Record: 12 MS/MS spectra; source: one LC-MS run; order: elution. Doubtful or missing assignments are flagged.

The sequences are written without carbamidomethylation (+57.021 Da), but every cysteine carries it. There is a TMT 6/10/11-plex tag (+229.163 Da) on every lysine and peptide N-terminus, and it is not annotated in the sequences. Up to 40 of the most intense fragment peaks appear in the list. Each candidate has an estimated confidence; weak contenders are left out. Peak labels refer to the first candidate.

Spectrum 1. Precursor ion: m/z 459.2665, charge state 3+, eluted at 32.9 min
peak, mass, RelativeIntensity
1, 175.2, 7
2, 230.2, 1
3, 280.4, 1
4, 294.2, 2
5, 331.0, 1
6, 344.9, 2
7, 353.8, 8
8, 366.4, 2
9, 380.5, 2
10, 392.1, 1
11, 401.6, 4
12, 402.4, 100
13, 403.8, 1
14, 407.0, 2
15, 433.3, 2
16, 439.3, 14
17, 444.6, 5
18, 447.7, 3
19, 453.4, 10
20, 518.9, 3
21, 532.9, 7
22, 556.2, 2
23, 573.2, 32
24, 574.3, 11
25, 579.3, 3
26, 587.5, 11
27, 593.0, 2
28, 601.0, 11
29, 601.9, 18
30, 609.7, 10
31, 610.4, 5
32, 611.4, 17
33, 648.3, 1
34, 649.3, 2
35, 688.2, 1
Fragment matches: y1+ (175.2), b6+++ (401.6), b3++ (402.4), parent-H2O+++ (453.4), b5++ (532.9), y4+ (573.2), y4+ isotope (574.3), b1+ (587.5)
Suggested sequence: KTN[+0.9840]NFHR
How sure: high, 95%
Not ruled out: KTNN[+0.9840]FHR (very low, 5%)
Share of listed intensity explained: 60%; Taxon: Paratrimastix pyriformis; Measured neutral mass: 1374.778 Da

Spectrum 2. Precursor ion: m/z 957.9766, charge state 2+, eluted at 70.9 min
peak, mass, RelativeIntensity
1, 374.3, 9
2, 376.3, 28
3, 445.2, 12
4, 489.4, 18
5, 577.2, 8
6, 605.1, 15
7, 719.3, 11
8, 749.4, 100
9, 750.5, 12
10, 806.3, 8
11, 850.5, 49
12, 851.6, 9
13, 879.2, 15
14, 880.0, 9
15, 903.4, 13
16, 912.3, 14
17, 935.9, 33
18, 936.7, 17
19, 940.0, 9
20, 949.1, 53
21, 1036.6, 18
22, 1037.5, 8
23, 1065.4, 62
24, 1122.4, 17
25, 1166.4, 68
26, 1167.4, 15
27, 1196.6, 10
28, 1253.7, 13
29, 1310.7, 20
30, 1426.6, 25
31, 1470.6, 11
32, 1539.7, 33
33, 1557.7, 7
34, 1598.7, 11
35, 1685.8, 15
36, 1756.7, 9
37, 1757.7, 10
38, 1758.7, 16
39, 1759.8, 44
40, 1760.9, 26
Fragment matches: b2+ (374.3), y1+ (376.3), b3+ (445.2), y2+ (489.4), a4+ (577.2), b6+ (719.3), y4+ (749.4), y4+ isotope (750.5), y5+ (850.5), y5+ isotope (851.6), parent-H2O++ (949.1), y7+ (1036.6), y7+ isotope (1037.5), b9+ (1065.4), b10+ (1166.4), b10+ isotope (1167.4), y8+ (1196.6), y9+ (1253.7), y10+ (1310.7), b12+ (1426.6), y11+ (1470.6), b13+ (1539.7), y13+ (1598.7)
Suggested sequence: SGACGGCGETPYLK
How sure: very high, 99%
Share of listed intensity explained: 69%; Measured neutral mass: 1913.939 Da

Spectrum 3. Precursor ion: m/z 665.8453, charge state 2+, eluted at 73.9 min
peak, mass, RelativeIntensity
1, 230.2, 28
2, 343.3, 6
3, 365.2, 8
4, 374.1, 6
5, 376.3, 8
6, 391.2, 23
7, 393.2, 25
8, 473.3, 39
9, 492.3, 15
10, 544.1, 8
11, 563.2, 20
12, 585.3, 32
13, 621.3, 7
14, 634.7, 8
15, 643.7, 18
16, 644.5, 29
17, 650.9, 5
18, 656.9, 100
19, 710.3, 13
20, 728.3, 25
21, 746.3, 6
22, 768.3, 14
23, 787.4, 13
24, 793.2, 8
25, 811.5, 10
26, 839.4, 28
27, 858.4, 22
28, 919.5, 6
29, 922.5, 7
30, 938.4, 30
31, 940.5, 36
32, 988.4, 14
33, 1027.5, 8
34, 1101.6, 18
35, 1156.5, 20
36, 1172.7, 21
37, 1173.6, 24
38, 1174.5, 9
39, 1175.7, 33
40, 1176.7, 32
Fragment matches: a1+ (365.2), y3-NH3+ (374.1), y3+ (391.2), b1+ (393.2), b2+ (492.3), b3+ (563.2), y5+ (621.3), parent-H2O++ (656.9), b4+ (710.3), y6+ (768.3), b5+ (811.5), y7+ (839.4), b6-H2O+ (922.5), y8+ (938.4), b6+ (940.5), b7+ (1027.5), b8+ (1156.5)
Suggested sequence: YVAFTESER
How sure: very high, 99%
Share of listed intensity explained: 48%; Measured neutral mass: 1329.676 Da

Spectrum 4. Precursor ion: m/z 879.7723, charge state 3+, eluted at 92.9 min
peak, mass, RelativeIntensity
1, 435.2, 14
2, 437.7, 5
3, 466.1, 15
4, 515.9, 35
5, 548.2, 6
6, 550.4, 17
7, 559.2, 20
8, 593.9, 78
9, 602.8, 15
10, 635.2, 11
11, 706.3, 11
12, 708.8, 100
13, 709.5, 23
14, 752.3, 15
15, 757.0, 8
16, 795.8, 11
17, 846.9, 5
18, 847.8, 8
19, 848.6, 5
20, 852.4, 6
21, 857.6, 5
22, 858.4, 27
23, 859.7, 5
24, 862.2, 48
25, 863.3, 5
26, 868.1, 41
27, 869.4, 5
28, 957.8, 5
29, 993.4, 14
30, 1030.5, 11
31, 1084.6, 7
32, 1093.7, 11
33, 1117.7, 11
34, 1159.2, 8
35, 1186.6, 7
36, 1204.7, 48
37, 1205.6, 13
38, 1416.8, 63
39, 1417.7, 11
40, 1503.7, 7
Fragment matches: b8++ (437.7), b10++ (515.9), b12++ (602.8), b16++ (757.0), b20++ (957.8), b21++ (993.4), b23-H2O++ (1084.6), b23++ (1093.7), b11+ (1117.7), b12-H2O+ (1186.6), b12+ (1204.7), b12+ isotope (1205.6)
Suggested sequence: ASTAATAAGVSSPPGGDDTAASLM[+15.9949]ER isolated at M+1
How sure: very low, 30%
Not ruled out: ASTAATAAGVSSPP[+15.9949]GGDDTAASLMER isolated at M+1 (very low, 30%)
Measured neutral mass: 2636.295 Da (M+1 peak)

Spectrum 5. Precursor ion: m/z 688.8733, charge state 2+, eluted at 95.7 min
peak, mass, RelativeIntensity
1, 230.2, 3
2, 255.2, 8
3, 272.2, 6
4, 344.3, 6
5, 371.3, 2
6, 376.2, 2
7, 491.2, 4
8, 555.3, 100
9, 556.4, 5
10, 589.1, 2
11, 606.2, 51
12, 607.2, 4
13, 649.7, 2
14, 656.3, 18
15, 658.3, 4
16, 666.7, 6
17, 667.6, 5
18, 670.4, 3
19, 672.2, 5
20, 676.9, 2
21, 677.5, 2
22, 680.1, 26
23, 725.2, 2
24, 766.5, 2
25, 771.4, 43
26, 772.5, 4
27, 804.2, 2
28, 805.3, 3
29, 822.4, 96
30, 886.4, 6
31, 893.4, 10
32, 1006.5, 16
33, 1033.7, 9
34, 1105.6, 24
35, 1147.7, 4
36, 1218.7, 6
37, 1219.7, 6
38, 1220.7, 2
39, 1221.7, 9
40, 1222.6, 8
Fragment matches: y2-NH3+ (255.2), y2+ (272.2), b1+ (344.3), y3+ (371.3), b2+ (491.2), y5+ (555.3), y5+ isotope (556.4), b3-NH3+ (589.1), b3+ (606.2), b3+ isotope (607.2), y6+ (670.4), parent-H2O++ (680.1), y7+ (771.4), y7+ isotope (772.5), b5-NH3+ (805.3), b5+ (822.4), y8+ (886.4), b6+ (893.4), b7+ (1006.5), y9+ (1033.7), b8+ (1105.6)
Suggested sequence: NFDTDALVPR
How sure: very high, 99%
Share of listed intensity explained: 82%; Taxon: Paratrimastix pyriformis; Measured neutral mass: 1375.732 Da

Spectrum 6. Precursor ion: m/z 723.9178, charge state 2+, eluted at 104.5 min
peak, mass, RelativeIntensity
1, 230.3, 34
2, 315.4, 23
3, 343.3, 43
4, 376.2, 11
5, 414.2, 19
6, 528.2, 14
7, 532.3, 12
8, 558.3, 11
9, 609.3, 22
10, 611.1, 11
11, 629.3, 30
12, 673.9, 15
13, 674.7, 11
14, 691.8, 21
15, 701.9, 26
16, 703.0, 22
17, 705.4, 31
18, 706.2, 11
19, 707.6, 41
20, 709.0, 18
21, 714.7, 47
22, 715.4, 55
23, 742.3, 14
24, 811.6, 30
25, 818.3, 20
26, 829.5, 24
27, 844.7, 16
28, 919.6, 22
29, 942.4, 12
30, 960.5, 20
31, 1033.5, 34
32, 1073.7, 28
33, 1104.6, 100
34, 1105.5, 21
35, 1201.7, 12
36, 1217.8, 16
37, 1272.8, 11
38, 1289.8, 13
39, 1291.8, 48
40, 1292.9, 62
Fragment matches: a1+ (315.4), b1+ (343.3), b2+ (414.2), b3+ (528.2), b4+ (629.3), y6+ (705.4), y6+ isotope (706.2), parent-H2O++ (714.7), b5+ (742.3), y7+ (818.3), b6+ (829.5), y8+ (919.6), b7-H2O+ (942.4), b7+ (960.5), y9+ (1033.5), b8+ (1073.7), y10+ (1104.6), y10+ isotope (1105.5), b9+ (1201.7), b10+ (1272.8)
Suggested sequence: IANTISMLQAR
How sure: very high, 99%
Share of listed intensity explained: 52%; Taxon: Paratrimastix pyriformis; Measured neutral mass: 1445.821 Da

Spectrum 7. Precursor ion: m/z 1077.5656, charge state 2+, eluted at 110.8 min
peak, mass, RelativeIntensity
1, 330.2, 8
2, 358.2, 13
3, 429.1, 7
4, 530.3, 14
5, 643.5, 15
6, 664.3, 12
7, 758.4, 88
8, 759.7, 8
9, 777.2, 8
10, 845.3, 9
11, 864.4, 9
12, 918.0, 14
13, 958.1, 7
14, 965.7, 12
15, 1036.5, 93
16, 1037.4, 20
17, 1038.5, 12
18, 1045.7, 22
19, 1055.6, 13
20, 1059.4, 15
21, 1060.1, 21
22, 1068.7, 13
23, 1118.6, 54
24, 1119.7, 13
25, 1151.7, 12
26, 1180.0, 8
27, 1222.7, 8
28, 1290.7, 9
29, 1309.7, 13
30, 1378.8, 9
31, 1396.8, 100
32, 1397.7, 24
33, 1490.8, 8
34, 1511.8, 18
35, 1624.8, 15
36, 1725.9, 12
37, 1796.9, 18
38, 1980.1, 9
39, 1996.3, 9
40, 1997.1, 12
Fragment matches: a1+ (330.2), b1+ (358.2), b2+ (429.1), b3+ (530.3), b4+ (643.5), y5+ (664.3), b5+ (758.4), y6-H2O+ (759.7), y6+ (777.2), b6+ (845.3), y7+ (864.4), y8+ (965.7), y9+ (1036.5), y9+ isotope (1037.4), parent-H2O++ (1068.7), b9+ (1118.6), b9+ isotope (1119.7), y10+ (1151.7), y11+ (1222.7), b11+ (1290.7), y12+ (1309.7), y13-H2O+ (1378.8), y13+ (1396.8), y13+ isotope (1397.7), b13+ (1490.8), y14+ (1511.8), y15+ (1624.8), y16+ (1725.9), y17+ (1796.9), b17+ (1980.1)
Suggested sequence: QATLDSSADATSLTFQIR
How sure: very high, 99%
Share of listed intensity explained: 83%; Taxon: Paratrimastix pyriformis; Measured neutral mass: 2153.117 Da

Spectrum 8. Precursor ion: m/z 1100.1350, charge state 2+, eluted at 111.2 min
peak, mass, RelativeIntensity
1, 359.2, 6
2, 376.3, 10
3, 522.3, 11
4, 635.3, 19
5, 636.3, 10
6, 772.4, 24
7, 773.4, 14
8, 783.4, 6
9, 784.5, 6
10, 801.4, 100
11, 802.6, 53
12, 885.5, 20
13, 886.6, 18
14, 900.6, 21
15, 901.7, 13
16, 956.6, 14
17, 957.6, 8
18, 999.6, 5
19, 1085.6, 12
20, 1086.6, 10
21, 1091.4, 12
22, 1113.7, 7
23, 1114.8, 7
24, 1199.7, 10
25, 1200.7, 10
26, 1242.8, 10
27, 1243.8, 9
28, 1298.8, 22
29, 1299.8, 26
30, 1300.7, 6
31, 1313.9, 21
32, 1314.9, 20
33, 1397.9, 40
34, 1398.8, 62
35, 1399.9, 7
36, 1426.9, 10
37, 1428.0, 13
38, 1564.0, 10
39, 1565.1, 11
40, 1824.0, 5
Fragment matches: y1+ (376.3), b2+ (522.3), b3+ (635.3), b3+ isotope (636.3), b4+ (772.4), b4+ isotope (773.4), y5-H2O+ (783.4), y5-NH3+ (784.5), y5+ (801.4), y5+ isotope (802.6), b5+ (885.5), y6+ (900.6), y6+ isotope (901.7), b6+ (956.6), b6+ isotope (957.6), y7+ (999.6), b7+ (1085.6), b7+ isotope (1086.6), y8+ (1113.7), b8+ (1199.7), y9+ (1242.8), y9+ isotope (1243.8), b9+ (1298.8), y10+ (1313.9), y10+ isotope (1314.9), b10+ (1397.9), y11+ (1426.9), y12+ (1564.0), y12+ isotope (1565.1)
Suggested sequence: EYLHLAENVVPNTLK isolated at M+1
How sure: very high, 99%
Share of listed intensity explained: 75%; Taxon: Paratrimastix pyriformis; Measured neutral mass: 2198.255 Da (M+1 peak)

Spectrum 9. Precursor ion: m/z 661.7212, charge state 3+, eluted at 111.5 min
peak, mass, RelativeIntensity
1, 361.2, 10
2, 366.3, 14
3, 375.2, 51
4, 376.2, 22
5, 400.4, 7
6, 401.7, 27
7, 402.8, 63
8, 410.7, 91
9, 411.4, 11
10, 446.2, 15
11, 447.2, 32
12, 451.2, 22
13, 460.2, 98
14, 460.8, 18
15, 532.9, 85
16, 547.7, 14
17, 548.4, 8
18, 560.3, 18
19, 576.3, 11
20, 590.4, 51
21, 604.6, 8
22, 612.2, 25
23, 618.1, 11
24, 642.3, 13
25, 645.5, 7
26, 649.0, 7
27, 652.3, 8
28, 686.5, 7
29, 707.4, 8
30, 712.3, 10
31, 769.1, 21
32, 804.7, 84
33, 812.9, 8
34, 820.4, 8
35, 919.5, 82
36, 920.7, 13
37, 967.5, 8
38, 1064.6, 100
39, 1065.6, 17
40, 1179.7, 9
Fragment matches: b5++ (375.2), b2+ (400.4), y5++ (402.8), b6++ (410.7), y2+ (447.2), b7-H2O++ (451.2), b7++ (460.2), y7++ (532.9), y3+ (560.3), b9++ (590.4), b4+ (612.2), y9++ (618.1), y10++ (686.5), y4+ (707.4), b11++ (712.3), b12++ (769.1), b13++ or y5+ (804.7), b6+ (820.4), b7+ (919.5), b7+ isotope (920.7), y6+ (967.5), y7+ (1064.6), y7+ isotope (1065.6), b9+ (1179.7)
Suggested sequence: GIPN[+0.9840]HAVPYPFLAK
How sure: high, 95%
Share of listed intensity explained: 82%; Taxon: Paratrimastix pyriformis; Measured neutral mass: 1982.142 Da

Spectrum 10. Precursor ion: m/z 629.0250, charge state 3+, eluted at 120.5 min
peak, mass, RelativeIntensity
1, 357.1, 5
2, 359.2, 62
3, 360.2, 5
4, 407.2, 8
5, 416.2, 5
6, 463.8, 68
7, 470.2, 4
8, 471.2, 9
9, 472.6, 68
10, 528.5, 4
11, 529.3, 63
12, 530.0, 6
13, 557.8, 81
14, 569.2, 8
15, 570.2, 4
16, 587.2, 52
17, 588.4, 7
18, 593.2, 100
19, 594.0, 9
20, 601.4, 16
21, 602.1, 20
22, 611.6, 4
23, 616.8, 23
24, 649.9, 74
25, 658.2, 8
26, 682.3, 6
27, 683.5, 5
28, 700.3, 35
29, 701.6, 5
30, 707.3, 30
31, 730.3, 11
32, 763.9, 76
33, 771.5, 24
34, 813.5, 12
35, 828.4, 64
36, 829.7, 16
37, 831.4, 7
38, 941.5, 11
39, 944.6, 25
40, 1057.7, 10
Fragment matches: y3+ (359.2), y3+ isotope (360.2), y9++ (471.2), b8++ (529.3), b9++ (557.8), y5-H2O+ or y11-H2O++ (569.2), y5+ (587.2), y5+ isotope (588.4), b10++ (593.2), b11++ (649.9), y6-H2O+ (682.3), y6+ (700.3), b12++ (707.3), b5+ (730.3), b13++ (763.9), y7+ (771.5), b6-H2O+ (813.5), y8+ (828.4), b6+ (831.4), y9+ (941.5), b7+ (944.6), b8+ (1057.7)
Suggested sequence: TQN[+0.9840]GVTIIGAIDLPSR
How sure: high, 85%
Not ruled out: TQ[+0.9840]NGVTIIGAIDLPSR (very low, 10%)
Share of listed intensity explained: 74%; Taxon: Paratrimastix pyriformis; Measured neutral mass: 1884.053 Da

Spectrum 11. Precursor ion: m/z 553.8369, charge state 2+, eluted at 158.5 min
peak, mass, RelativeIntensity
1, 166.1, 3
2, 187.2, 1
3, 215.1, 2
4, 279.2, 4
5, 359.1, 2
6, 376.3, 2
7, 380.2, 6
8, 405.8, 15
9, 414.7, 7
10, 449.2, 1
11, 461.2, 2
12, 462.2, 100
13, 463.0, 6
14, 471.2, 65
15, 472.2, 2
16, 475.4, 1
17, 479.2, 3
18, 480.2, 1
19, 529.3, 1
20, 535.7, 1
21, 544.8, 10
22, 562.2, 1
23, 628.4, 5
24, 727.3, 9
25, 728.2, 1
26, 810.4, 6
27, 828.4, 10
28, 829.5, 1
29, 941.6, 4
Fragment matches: y1+ (166.1), y2+ (279.2), y3+ (380.2), y4-H2O+ (461.2), y4+ (479.2), parent-H2O++ (544.8), b4+ (628.4), b5+ (727.3), b5+ isotope (728.2), b6-H2O+ (810.4), b6+ (828.4), b6+ isotope (829.5), b7+ (941.6)
Suggested sequence: EGLVVTLF
How sure: very high, 99%
Share of listed intensity explained: 23%; Taxon: Paratrimastix pyriformis; Measured neutral mass: 1105.659 Da

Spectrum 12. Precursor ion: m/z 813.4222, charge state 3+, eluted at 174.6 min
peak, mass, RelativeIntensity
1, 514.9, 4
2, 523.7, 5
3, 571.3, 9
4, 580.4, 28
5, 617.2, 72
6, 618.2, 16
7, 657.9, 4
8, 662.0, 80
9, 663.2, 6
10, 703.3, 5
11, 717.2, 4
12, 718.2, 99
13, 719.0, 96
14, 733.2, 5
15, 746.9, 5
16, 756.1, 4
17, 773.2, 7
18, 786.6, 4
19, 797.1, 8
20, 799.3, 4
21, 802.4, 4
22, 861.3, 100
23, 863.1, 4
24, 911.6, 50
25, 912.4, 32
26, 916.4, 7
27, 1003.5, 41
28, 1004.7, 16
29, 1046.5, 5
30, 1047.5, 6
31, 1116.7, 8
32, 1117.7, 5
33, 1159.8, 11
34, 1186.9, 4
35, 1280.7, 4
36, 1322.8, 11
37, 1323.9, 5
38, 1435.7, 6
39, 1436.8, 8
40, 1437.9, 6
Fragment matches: b3+ (571.3), b9++ (580.4), y5+ (617.2), y5+ isotope (618.2), b10++ (662.0), y6+ (718.2), b5+ (773.2), y7-H2O+ (799.3), b12-H2O++ (802.4), b13++ (861.3), b14++ (911.6), y8+ (1003.5), y8+ isotope (1004.7), b8+ (1046.5), y18++ (1047.5), y9+ (1116.7), y9+ isotope (1117.7), b9+ (1159.8), b10+ (1322.8), b10+ isotope (1323.9), b11+ (1435.7)
Suggested sequence: DILSN[+0.9840]AAMLYIWVTPEESR
How sure: high, 95%
Share of listed intensity explained: 73%; Taxon: Paratrimastix pyriformis; Measured neutral mass: 2437.245 Da

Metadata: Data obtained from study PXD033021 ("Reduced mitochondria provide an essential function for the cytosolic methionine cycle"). The sample material stems from Paratrimastix pyriformis. Conditions of this sample: material: cells; tmt channels: differential centrifugation subcellular fractions (LOPIT). Enzyme used for proteolysis: trypsin. MS/MS on Orbitrap Fusion, fragmentation by CID. Expect fragment mass errors of up to 0.5 m/z.